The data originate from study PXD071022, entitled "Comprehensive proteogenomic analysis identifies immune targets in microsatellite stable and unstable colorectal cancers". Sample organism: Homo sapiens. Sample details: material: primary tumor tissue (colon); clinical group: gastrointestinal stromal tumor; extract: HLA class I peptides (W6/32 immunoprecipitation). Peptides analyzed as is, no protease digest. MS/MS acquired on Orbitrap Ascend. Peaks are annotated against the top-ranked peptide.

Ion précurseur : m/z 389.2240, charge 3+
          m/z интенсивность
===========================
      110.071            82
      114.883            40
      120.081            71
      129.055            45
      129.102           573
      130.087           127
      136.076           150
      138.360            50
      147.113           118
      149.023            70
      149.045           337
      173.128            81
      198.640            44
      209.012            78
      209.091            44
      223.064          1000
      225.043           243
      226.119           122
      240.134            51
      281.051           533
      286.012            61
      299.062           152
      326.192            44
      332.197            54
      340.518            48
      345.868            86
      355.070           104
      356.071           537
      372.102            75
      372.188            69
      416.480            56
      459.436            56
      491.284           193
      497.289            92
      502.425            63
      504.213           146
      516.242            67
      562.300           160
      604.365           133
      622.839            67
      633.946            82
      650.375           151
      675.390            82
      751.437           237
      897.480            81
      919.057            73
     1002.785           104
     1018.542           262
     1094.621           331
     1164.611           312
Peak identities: 147.113 = y1+ | 491.284 = y4+ | 604.365 = y5+ | 751.437 = y6+ | 497.289 = y8++ | 1094.621 = y9+ | 562.300 = b5+ | 675.390 = b6+ | 129.102 = y1-H2O+ | 130.087 = y1-NH3+ | 120.081 = imm. F
Peptide candidates:
- ATNKFITKDK (almost certain)
Formula: C52H88N14O16 | Theoretical neutral mass: 1164.6503 Da | Intensity explained: 27% | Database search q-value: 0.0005 | Source protein: Homeobox protein Hox-A13 (HOXA13, P31271) | Organism: Homo sapiens | Measured neutral mass: 1164.650 Da